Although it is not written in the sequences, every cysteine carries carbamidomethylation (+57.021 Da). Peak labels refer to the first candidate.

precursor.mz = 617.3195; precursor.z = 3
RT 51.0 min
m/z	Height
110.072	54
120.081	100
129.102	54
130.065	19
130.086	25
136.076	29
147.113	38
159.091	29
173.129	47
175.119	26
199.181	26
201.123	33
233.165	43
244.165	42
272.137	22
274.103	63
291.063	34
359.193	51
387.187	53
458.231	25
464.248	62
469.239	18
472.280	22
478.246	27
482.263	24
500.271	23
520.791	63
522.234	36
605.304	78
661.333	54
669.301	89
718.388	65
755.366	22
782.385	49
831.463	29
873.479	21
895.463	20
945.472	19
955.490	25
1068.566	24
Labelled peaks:
mz,ion
120.081,imm. F
669.301,y5
605.304,y5-CH4SO
718.388,y6-CH4SO
387.187,internal KEE
782.385,y6
522.234,y4
478.246,b8^2+
175.119,y1
955.490,b8
1068.566,b9
755.366,b6
272.137,b2
895.463,y7
469.239,b8-H2O^2+
First choice: DRPKEESLLLFEAM(ox)R, 0.99
PTMs: oxidation on M14
Matched intensity: 41%
Bonds covered: 7 of 14
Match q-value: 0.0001
Measured neutral mass: 1848.937 Da

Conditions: Sampled organism(s): Mus musculus. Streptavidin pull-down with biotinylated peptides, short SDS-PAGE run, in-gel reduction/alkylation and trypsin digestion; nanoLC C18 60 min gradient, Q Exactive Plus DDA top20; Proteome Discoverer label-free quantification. Sample conditions: strain: E14 mouse embryonic stem cells; material: cell lysate; genotype: stable expression of human PADI4; extract: cyclic peptide pull-down. The digest was prepared with trypsin. Method used for fragmentation: HCD.